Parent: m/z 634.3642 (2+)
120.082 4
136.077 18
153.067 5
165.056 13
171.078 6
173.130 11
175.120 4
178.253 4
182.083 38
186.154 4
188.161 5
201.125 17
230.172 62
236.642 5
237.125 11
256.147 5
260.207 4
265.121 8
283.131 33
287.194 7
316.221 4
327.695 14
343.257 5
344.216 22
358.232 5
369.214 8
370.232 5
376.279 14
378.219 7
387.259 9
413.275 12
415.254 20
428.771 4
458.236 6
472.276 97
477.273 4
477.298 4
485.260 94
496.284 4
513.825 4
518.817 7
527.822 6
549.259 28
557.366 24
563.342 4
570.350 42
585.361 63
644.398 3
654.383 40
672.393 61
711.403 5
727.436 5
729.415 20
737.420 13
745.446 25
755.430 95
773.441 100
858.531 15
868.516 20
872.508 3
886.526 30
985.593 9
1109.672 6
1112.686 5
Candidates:
1. [TMT6plex]-NAGISTIVTY (0.99)
Mods: a TMT 6/10/11-plex tag on the N-terminus; Molecular formula: C54[13C]4H95N12[15N]O18; Monoisotopic mass: 1266.7023 Da; Mass error: +9.1 ppm; From protein: DEAD/DEAH box helicase domain protein (Dhaf_0631, B8FV51); Specificity: one end was not made by the enzyme
Identified fragments: immonium Y 136.077 | internal IS-CO 173.130 | y1 182.083 | internal IS 201.125 | whole tag 230.172 | y2-H2O 265.121 | y2 283.131 | a1 316.221 | b1 344.216 | a2 387.259 | b2 415.254 | b3 472.276 | y4-H2O 477.273 | a4 557.366 | b4 585.361 | a5 644.398 | b5-H2O 654.383 | b5 672.393 | a6 745.446 | b6-H2O 755.430 | b6 773.441 | a7 858.531 | b7-H2O 868.516 | b7 886.526 | b8 985.593

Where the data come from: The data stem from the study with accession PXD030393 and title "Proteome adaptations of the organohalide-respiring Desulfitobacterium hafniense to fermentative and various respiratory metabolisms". The sample is from Desulfitobacterium hafniense DCB-2. Experimental condition: strain: DCB-2; material: cells; extract: OFF-Gel peptide fraction; fraction: 07. Protease: trypsin. Acquisition: HCD on Orbitrap Fusion Lumos.